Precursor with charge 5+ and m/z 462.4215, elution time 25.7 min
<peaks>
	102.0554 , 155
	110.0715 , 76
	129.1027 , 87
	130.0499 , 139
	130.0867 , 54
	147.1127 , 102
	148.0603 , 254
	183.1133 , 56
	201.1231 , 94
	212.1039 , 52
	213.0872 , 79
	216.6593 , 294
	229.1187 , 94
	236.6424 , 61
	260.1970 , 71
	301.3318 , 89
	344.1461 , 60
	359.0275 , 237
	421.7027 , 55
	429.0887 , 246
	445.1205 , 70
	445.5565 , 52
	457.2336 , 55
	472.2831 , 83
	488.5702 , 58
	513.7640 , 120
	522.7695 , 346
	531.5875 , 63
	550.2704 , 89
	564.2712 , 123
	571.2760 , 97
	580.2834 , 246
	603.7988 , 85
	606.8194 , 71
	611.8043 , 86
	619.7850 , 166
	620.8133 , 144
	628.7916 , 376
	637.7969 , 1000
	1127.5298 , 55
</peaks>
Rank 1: ERMRPYHVHQEEEDPDIK
Chance of being right: 90%
Modifications: none | Backbone bonds with an ion: 7 of 17 | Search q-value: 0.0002 | From protein: Ras-specific guanine nucleotide-releasing factor 2 (Rasgrf2, P70392) | Position in protein: 190-207 | Taxon: Mus musculus | Order not shown by the fragments: E1-H9, E13-D14, P15-D16
Marked peaks: a1 at 102.0554, immonium H at 110.0715, y1-H2O at 129.1027, y1-NH3 at 130.0867, y1 at 147.1127, y4(2+) at 236.6424, y2 at 260.1970, b10(3+) at 445.5565, b11(3+) at 488.5702, b12(3+) at 531.5875, b9(2+) at 603.7988

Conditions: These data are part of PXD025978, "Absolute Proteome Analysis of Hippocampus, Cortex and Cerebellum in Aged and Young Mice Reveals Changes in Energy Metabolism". Derived from Mus musculus. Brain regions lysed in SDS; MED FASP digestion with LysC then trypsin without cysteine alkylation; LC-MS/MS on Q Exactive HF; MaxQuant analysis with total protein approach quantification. The sample: strain: C57BL/10J; extract: SDS lysate, MED FASP LysC and trypsin digest. The digestion used trypsin. Instrument = Q Exactive HF; fragmentation = HCD.